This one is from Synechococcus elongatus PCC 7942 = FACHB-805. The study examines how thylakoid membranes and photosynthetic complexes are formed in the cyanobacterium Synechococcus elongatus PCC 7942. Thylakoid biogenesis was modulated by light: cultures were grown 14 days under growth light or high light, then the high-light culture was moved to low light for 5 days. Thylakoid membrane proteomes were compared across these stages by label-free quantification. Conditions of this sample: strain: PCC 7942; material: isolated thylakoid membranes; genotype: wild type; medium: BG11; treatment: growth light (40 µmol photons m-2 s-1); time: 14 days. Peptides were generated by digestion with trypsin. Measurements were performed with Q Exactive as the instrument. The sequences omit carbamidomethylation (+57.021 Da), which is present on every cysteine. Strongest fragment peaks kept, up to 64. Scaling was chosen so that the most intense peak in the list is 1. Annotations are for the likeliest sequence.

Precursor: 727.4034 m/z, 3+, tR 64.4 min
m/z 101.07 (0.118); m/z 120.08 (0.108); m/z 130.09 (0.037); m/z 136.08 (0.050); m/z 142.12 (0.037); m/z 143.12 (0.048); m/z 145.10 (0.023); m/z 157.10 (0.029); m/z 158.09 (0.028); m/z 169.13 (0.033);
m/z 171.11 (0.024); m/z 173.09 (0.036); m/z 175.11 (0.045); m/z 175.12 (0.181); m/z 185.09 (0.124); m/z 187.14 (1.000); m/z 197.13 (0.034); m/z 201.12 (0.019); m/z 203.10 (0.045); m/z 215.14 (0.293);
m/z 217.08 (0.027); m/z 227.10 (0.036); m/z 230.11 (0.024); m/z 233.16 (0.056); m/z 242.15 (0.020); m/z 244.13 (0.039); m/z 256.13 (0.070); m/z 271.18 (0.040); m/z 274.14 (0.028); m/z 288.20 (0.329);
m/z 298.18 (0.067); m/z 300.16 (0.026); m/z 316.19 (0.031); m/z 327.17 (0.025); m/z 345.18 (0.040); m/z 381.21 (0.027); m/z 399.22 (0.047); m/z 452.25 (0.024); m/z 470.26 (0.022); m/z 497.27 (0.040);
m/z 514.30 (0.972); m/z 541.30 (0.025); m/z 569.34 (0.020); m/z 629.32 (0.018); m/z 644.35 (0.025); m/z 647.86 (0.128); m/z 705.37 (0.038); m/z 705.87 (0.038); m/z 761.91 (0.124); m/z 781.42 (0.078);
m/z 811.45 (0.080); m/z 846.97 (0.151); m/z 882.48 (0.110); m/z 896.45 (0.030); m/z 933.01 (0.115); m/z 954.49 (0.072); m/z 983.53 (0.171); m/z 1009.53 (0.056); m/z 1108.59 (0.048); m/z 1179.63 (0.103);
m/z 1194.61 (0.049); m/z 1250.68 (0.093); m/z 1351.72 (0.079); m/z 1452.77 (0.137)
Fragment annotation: y1 (175.12); y2 (288.20); y4 (514.30); y5 (629.32); y8 (954.49); y11²⁺ (647.86); y12²⁺ (705.37); y13²⁺ (761.91); y14²⁺ (811.45); y15²⁺ (846.97); y17²⁺ (933.01); y18²⁺ (983.53); b2 (215.14); b3 (316.19); b17²⁺ (882.48); y1-NH3 (158.09); y2-NH3 (271.18); y4-NH3 (497.27); b2-H2O (197.13); b3-H2O (298.18); b4-H2O (399.22); b5-H2O (470.26); b6-H2O (541.30); a2 (187.14); int(AV-CO) (143.12); int(TA-CO) (145.10); int(AV) (171.11); int(TA) (173.09); int(TT-CO) (175.11); int(TT-H2O) (185.09); int(TT) (203.10); int(PE) (227.10); int(AAV) (242.15); int(TAA) (244.13); int(TTA-H2O) (256.13); int(TTA) (274.14); int(LDA) (300.16); int(TTAA) (345.18); y12²⁺ 13C (705.87)
Best match: TLTTAAVLDALRPVEDPELR (99%)
Calculated mass: 2179.1848 Da | Matched intensity: 78% | Bonds covered: 13 of 19 | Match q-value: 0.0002 | Protein match: Iron-sulfur cluster carrier protein (Synpcc7942_1105, Q31P84) | Location: 2-21 | Organism: Synechococcus elongatus | Order taken from the database: T1-L2, T4-A5, A10-R12, P13-E15